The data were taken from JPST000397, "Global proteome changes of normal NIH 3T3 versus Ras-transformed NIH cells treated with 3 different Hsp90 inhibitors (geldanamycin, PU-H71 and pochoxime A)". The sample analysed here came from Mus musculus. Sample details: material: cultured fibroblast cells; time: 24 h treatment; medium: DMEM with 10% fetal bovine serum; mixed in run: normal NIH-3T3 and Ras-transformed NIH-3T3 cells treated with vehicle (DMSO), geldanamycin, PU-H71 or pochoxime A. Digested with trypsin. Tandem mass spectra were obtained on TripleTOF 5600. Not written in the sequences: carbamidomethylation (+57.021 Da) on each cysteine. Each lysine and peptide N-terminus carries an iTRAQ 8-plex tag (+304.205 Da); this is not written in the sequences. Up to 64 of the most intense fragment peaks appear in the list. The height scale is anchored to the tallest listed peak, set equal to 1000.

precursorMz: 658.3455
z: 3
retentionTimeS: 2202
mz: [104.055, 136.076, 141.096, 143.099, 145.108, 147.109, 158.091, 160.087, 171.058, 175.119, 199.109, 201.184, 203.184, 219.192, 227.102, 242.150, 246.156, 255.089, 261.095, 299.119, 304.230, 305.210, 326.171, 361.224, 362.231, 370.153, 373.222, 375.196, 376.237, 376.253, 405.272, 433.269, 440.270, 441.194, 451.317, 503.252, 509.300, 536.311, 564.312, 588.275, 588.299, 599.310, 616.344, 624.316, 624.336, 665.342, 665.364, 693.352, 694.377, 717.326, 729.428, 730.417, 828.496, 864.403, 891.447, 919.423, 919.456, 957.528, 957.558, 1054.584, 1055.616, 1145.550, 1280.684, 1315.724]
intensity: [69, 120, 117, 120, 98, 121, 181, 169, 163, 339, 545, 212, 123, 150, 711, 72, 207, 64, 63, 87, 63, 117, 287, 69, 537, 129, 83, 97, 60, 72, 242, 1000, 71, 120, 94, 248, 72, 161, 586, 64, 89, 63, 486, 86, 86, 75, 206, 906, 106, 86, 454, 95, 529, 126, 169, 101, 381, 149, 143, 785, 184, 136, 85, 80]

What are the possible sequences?
GAMEPEPEVLLQEAR, 0.99

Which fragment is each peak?
immonium M	104.055
y1-NH3	158.091
y1	175.119
EP-CO internal	199.109
EP internal	227.102
LQ internal	242.150
y2	246.156
PEV internal	326.171
b1	362.231
y3	375.196
a2	405.272
b2	433.269
y4	503.252
a3	536.311
b3	564.312
y5-NH3	599.310
y5	616.344
b4	693.352
y6	729.428
y7	828.496
b6	919.456
y8	957.528
y9	1054.584
b8	1145.550
y11	1280.684

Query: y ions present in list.
y1, y2, y3, y4, y5, y6, y7, y8, y9 and y11.

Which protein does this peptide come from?
Cytokine receptor-like factor 3 (Crlf3, Q9Z2L7), residues 3 to 17.